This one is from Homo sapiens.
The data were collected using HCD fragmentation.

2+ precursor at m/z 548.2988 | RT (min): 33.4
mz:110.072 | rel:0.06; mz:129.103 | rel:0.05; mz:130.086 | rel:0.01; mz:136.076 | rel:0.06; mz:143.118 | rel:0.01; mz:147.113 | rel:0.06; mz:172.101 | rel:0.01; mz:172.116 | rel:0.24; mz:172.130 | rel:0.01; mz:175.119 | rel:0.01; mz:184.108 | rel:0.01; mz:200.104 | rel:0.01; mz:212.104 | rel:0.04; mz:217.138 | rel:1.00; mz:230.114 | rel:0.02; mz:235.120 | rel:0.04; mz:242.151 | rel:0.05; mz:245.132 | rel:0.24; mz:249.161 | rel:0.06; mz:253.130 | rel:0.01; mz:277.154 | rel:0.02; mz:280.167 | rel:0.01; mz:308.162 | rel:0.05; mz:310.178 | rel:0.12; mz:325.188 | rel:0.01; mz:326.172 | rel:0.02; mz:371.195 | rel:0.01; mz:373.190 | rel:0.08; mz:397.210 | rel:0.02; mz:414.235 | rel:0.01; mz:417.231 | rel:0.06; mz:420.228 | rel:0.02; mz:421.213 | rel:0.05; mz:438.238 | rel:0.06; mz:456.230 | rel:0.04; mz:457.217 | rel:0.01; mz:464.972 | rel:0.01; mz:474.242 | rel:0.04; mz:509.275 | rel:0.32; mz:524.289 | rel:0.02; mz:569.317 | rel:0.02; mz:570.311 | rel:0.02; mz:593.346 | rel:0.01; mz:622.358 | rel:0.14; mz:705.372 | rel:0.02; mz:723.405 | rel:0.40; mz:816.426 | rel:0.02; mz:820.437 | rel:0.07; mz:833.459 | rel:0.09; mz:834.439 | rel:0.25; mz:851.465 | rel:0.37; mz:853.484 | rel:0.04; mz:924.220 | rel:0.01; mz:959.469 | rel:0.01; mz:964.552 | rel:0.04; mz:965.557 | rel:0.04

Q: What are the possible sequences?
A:
#1 MIQTIAQYK [high, 99%]

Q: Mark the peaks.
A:
147.113  y1+ +K
310.178  y2+ +Y
438.238  y3+ +Q
509.275  y4+ +A
622.358  y5+ +I
723.405  y6+ +T
851.465  y7+ +Q
964.552  y8+ +I
245.132  b2+ +MI
373.190  b3+ +Q
474.242  b4+ +T
129.103  y1-H2O+
130.086  y1-NH3+
420.228  y3-H2O+
421.213  y3-NH3+
833.459  y7-H2O+
834.439  y7-NH3+
417.231  y7-H2O++
456.230  b4-H2O+
457.217  b4-NH3+
569.317  b5-H2O+
217.138  a2+
200.104  AQ internal
212.104  QT-H2O internal
230.114  QT internal
242.151  IQ internal
414.235  QTIA internal
136.076  immonium Y
965.557  y8+ isotope

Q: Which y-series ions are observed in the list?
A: y1, y2, y3, y4, y5, y6, y7 and y8.

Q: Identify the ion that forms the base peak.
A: m/z: 217.138 | Ion: a2+ | Description: the first 2 residues (MI), charge 1+, minus CO

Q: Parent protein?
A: Tyrosine-protein phosphatase non-receptor type 14 (PTPN14, Q15678), residues 1163 to 1171.